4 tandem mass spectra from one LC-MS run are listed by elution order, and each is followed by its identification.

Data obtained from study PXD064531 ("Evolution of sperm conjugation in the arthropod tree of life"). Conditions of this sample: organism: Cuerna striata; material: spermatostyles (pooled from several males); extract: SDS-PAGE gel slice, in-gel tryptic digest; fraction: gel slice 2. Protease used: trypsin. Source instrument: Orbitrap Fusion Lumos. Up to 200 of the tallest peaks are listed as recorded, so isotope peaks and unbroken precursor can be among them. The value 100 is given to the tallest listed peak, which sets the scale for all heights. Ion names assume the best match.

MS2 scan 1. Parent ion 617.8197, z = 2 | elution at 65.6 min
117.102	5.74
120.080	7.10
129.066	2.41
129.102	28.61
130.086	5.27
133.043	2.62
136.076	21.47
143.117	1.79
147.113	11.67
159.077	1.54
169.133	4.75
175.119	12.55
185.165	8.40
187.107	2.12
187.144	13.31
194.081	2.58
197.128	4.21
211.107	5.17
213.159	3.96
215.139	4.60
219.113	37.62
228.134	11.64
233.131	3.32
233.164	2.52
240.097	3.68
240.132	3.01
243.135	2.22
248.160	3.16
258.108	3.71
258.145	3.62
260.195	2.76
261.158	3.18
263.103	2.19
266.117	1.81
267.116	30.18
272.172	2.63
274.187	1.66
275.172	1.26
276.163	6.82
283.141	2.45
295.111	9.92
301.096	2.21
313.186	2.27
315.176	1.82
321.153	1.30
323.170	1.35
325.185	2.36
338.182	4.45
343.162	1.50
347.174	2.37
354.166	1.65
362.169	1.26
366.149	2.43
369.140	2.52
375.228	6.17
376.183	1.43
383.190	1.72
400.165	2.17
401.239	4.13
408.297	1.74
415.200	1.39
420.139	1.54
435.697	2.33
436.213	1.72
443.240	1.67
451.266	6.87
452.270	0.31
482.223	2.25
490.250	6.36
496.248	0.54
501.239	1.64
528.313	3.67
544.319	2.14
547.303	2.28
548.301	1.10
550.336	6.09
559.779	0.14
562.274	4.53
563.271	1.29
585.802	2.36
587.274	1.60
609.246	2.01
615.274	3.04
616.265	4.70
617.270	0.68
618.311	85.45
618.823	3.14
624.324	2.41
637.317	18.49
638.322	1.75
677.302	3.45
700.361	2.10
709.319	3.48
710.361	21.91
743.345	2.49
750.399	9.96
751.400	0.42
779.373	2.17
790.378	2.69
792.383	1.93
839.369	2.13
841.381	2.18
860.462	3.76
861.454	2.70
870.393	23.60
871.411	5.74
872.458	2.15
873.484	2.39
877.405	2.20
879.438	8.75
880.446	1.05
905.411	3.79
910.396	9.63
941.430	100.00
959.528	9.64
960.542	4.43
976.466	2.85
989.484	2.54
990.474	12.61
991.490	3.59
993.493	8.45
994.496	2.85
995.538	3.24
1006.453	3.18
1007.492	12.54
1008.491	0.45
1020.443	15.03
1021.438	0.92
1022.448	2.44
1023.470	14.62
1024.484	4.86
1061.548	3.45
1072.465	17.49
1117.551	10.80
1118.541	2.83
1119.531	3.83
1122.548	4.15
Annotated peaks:
- 147.113: y1 +K
- 375.228: y3 +VE
- 490.250: y4 +D
- 637.317: y5 +F
- 750.399: y6 +I
- 879.438: y7 +E
- 1007.492: y8 +Q
- 228.134: b2 +VQ
- 129.102: y1-H2O
- 130.086: y1-NH3
- 258.145: y2-H2O
- 989.484: y8-H2O
- 990.474: y8-NH3
- 1117.551: y9-H2O
- 1118.541: y9-NH3
- 559.779: y9-NH3(2+)
- 211.107: b2-NH3
- 338.182: b3-H2O
- 120.080: immonium F
- 638.322: y5 13C
- 751.400: y6 13C
- 880.446: y7 13C
- 1008.491: y8 13C
Ranking:
- VQQEIFDVEK (0.99)
Molecular formula: C55H87N13O19 | Share of listed intensity explained: 20% | Observed mass: 1233.625 Da | Residues the ladder does not order: V1-Q2, V8-E9
Probable second peptide in the scan: YMAC[Carbamidomethyl]C[Carbamidomethyl]VLYR/2 at m/z 618.27, with y1 175.119, b2 295.111, b3 366.149, y3 451.266, y4 550.336, y5 710.361, y6 870.393, y7 941.430, y8 1072.465

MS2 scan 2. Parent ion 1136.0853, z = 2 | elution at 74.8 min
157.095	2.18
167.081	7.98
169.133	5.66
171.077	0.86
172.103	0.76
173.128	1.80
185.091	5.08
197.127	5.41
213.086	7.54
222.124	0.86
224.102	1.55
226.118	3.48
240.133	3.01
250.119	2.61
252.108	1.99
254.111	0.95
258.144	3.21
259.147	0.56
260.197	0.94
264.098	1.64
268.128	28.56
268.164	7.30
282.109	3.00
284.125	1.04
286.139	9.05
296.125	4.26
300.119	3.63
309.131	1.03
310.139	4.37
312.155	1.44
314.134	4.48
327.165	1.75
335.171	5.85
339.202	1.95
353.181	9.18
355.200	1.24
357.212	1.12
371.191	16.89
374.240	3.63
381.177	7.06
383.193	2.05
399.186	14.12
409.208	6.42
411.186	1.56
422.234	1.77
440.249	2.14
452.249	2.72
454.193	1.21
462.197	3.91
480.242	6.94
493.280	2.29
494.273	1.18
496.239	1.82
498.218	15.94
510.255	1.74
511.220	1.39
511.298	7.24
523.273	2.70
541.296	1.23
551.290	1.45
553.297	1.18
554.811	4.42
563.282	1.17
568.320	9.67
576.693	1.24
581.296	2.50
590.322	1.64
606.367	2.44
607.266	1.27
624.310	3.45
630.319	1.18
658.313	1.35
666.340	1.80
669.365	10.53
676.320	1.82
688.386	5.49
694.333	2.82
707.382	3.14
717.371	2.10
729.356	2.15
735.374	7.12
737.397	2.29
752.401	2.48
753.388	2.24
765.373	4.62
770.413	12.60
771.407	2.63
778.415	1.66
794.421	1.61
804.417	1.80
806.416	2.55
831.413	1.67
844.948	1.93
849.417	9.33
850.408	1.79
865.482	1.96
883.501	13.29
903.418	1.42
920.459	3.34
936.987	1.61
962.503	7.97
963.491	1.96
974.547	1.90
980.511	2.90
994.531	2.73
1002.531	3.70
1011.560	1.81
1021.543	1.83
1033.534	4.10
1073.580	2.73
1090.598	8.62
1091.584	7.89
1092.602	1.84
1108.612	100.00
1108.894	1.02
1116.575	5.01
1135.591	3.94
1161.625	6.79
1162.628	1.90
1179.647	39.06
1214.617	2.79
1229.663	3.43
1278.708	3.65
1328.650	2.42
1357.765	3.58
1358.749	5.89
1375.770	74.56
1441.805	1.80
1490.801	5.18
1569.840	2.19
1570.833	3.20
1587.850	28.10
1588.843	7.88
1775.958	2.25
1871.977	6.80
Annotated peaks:
- 260.197: y2 +LK
- 374.240: y3 +N
- 511.298: y4 +H
- 568.320: y5 +G
- 669.365: y6 +T
- 770.413: y7 +T
- 883.501: y8 +L
- 1011.560: y9 +Q
- 1108.612: y10 +P
- 1179.647: y11 +A
- 590.322: y11(2+)
- 1278.708: y12 +V
- 1375.770: y13 +P
- 688.386: y13(2+)
- 1490.801: y14 +D
- 1587.850: y15 +P
- 794.421: y15(2+)
- 844.948: y16(2+) +T
- 936.987: y18(2+) +PS
- 300.119: b3 +[Gln->pyro-Glu]-QST
- 399.186: b4 +V
- 496.239: b5 +P
- 357.212: y3-NH3
- 494.273: y4-NH3
- 551.290: y5-NH3
- 752.401: y7-H2O
- 753.388: y7-NH3
- 865.482: y8-H2O
- 994.531: y9-NH3
- 1090.598: y10-H2O
- 1091.584: y10-NH3
- 1161.625: y11-H2O
- 1357.765: y13-H2O
- 1358.749: y13-NH3
- 737.397: y14-NH3(2+)
- 1569.840: y15-H2O
- 1570.833: y15-NH3
- 282.109: b3-H2O
- 381.177: b4-H2O
- 171.077: a2
- 371.191: a4
- 157.095: PS-CO internal
- 167.081: PS-H2O internal
- 169.133: VP-CO internal
- 185.091: PS internal
- 197.127: VP internal
- 213.086: PD internal
- 226.118: PQ internal
- 252.108: HN internal
- 268.128: PST-H2O internal
- 268.164: PVA internal
- 286.139: PST internal
- 296.125: TPD-H2O internal
- 309.131: GHN internal
- 310.139: PDP internal
- 312.155: DPV internal
- 314.134: TPD internal
- 339.202: PQL internal
- 383.193: PSTP internal
- 409.208: PDPV internal
- 411.186: TPDP internal
- 440.249: PQLT internal
- 480.242: PDPVA internal
- 493.280: PVAPQ internal
- 498.218: PSTPD internal
- 541.296: PQLTT internal
- 1162.628: y11-H2O 13C
- 1588.843: y15 13C
Ranking:
- [Gln->pyro-Glu]-QSTVPSTPDPVAPQLTTGHNLK (0.99)
Molecular formula: C99H159N27O34 | Share of listed intensity explained: 76% | Observed mass: 2270.156 Da | Residues the ladder does not order: Q1-T3, L21-K22

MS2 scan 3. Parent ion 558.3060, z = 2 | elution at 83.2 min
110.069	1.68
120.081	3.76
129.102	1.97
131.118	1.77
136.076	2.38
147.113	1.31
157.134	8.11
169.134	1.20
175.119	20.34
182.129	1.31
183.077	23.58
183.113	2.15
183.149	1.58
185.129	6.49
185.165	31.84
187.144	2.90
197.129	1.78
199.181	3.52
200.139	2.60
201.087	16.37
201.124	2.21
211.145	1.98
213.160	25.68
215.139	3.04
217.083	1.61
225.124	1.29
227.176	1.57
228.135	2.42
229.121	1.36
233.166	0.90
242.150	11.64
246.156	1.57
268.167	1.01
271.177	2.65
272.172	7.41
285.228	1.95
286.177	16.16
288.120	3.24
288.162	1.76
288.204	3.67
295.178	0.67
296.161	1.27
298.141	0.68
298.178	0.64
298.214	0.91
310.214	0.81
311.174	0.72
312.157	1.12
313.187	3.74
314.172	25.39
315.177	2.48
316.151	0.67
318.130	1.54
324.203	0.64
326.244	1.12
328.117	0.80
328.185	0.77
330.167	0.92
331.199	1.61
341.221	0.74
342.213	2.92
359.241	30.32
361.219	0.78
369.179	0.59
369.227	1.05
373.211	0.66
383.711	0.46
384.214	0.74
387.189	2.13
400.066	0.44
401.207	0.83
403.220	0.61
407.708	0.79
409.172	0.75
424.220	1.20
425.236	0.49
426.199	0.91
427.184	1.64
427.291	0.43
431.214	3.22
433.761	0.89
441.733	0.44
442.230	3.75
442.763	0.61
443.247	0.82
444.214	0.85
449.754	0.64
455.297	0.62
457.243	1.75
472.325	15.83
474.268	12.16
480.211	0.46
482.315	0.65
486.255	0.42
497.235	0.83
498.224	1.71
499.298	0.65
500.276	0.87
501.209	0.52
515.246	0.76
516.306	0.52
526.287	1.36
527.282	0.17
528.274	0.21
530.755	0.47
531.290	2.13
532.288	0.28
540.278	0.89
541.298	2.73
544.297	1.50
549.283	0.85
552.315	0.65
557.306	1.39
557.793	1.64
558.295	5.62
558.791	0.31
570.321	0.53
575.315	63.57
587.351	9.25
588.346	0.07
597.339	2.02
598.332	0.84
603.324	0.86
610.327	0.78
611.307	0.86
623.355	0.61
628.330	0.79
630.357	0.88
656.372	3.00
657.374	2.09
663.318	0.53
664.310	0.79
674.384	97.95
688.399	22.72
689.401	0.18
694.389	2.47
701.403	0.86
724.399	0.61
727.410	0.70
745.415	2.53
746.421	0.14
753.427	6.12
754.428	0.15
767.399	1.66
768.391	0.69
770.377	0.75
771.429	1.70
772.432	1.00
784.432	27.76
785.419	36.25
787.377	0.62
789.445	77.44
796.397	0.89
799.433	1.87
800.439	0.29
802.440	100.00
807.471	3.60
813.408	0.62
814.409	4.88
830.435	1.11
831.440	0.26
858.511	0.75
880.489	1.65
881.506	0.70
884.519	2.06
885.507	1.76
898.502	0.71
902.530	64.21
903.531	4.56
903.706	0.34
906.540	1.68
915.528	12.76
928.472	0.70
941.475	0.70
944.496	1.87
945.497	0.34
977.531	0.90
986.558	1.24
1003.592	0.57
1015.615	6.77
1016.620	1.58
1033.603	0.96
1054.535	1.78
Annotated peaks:
- 175.119: y1 +R
- 288.204: y2 +I
- 359.241: y3 +A
- 474.268: y4 +D
- 575.315: y5 +T
- 288.162: y5(2+)
- 674.384: y6 +V
- 802.440: y7 +Q
- 915.528: y8 +L
- 986.558: y9 +A
- 201.087: b2 +[Acetyl]-SA
- 314.172: b3 +L
- 442.230: b4 +Q
- 541.298: b5 +V
- 271.177: y2-NH3
- 342.213: y3-NH3
- 457.243: y4-NH3
- 656.372: y6-H2O
- 784.432: y7-H2O
- 785.419: y7-NH3
- 898.502: y8-NH3
- 449.754: y8-NH3(2+)
- 183.077: b2-H2O
- 296.161: b3-H2O
- 424.220: b4-H2O
- 286.177: a3
- 157.134: AL-CO internal
- 183.113: VT-H2O internal
- 185.129: AL internal
- 200.139: QV-CO internal
- 201.124: VT internal
- 217.083: TD internal
- 228.135: QV internal
- 242.150: LQ internal
- 288.120: TDA internal
- 298.141: VTD-H2O internal
- 313.187: ALQ internal
- 316.151: VTD internal
- 341.221: LQV internal
- 387.189: VTDA internal
- 401.207: TDAI internal
- 315.177: b3 13C
- 657.374: y6-H2O 13C
Ranking:
- [Acetyl]-SALQVTDAIR (0.99)
Molecular formula: C47H82N14O17 | Share of listed intensity explained: 57% | Observed mass: 1114.597 Da | Residues the ladder does not order: none
Probable second peptide in the scan: VLITTDLLAR/2 at m/z 557.84, with b2 213.160, y2 246.156, b3 326.244, b4 427.291, y4 472.325, y5 587.351, y6 688.399, y7 789.445, y8 902.530, y9 1015.615

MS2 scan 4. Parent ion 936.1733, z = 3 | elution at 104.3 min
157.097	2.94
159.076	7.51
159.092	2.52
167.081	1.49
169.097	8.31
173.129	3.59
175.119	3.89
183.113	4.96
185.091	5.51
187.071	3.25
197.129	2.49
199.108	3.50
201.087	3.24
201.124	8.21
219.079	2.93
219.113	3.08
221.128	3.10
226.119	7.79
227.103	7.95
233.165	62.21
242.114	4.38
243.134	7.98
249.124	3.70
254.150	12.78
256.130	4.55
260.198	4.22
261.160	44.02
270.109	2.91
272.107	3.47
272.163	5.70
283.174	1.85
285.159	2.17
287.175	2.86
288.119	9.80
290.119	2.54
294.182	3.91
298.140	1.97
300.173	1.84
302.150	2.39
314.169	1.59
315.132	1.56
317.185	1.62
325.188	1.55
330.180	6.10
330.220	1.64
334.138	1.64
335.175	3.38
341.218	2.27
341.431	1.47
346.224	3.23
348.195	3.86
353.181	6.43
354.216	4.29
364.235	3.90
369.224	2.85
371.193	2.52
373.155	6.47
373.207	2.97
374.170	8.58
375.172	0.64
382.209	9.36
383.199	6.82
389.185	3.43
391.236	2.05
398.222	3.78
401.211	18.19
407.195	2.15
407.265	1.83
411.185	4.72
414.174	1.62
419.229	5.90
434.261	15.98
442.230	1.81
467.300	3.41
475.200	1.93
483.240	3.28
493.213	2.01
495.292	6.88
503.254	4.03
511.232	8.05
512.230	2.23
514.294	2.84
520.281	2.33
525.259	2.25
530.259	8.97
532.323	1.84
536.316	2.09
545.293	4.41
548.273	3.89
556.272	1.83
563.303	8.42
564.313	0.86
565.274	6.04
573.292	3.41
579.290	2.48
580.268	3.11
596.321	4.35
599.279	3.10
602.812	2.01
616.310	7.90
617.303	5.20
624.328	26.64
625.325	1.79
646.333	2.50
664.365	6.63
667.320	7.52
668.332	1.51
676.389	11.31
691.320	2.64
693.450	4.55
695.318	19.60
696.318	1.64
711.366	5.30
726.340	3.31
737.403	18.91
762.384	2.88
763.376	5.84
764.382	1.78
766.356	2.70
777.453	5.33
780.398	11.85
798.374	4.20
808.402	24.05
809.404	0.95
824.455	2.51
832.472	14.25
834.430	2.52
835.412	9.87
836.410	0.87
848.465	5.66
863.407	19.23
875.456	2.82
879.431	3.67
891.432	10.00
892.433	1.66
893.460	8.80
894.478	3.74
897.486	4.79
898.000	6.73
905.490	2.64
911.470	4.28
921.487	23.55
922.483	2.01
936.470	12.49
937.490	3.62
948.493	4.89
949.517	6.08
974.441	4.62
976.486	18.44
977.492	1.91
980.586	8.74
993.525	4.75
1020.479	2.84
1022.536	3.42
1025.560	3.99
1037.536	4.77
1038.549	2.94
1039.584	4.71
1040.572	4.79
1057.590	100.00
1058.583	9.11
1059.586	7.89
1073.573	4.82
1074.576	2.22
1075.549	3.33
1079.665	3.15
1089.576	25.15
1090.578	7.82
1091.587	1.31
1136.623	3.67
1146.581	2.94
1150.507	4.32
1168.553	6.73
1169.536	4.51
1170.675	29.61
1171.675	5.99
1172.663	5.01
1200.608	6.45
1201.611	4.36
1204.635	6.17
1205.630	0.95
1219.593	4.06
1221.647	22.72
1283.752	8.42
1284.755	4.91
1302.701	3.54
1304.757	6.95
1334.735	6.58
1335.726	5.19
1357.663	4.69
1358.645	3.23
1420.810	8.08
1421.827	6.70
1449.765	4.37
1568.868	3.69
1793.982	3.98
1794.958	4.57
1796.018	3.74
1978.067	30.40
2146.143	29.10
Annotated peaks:
- 260.198: y2 +IK
- 434.261: y4 +SS
- 563.303: y5 +E
- 676.389: y6 +L
- 832.472: y8 +GV
- 1057.590: y10 +PQ
- 1170.675: y11 +I
- 1283.752: y12 +I
- 1420.810: y13 +H
- 1793.982: y16 +PEF
- 897.486: y16(2+)
- 1978.067: y18 +PS
- 2146.143: y20 +PA
- 1073.573: y20(2+)
- 261.160: b2 +LF
- 762.384: b14(2+)
- 875.456: b16(2+) +II
- 545.293: y5-H2O
- 330.180: y6-NH3(2+)
- 1039.584: y10-H2O
- 1040.572: y10-NH3
- 1221.647: b23-H2O(2+)
- 233.165: a2
- 157.097: GV internal
- 159.076: SA internal
- 167.081: PS-H2O internal
- 169.097: PA internal
- 173.129: IS-CO internal
- 183.113: IS-H2O internal
- 185.091: PS internal
- 199.108: EP-CO internal
- 201.087: AE internal
- 201.124: IS internal
- 226.119: PQ internal
- 227.103: EP internal
- 243.134: LE internal
- 254.150: ISA-H2O internal
- 256.130: APS internal
- 270.109: SAE-H2O internal
- 272.163: ISA internal
- 288.119: SAE internal
- 298.140: AEP internal
- 348.195: FIS internal
- 353.181: PAPS internal
- 364.235: HII internal
- 374.170: PEF internal
- 382.209: PQGV internal
- 398.222: FHI internal
- 411.185: PSPE internal
- 414.174: EFH internal
- 419.229: FISA internal
- 495.292: PQGVL internal
- 511.232: PEFH internal
- 695.318: PSPEFH internal
- 737.403: PEFHII internal
- 375.172: PEF internal 13C
- 696.318: PSPEFH internal 13C
- 1171.675: y11 13C
- 1284.755: y12 13C
Ranking:
- LFISAEPAPSPEFHIIPQGVLESSIK (0.98)
Molecular formula: C131H204N30O38 | Share of listed intensity explained: 49% | Observed mass: 2805.498 Da | Residues the ladder does not order: L1-F2, I3-E6, P7-A8, P9-S10, P11-F13, P17-Q18, G19-V20, I25-K26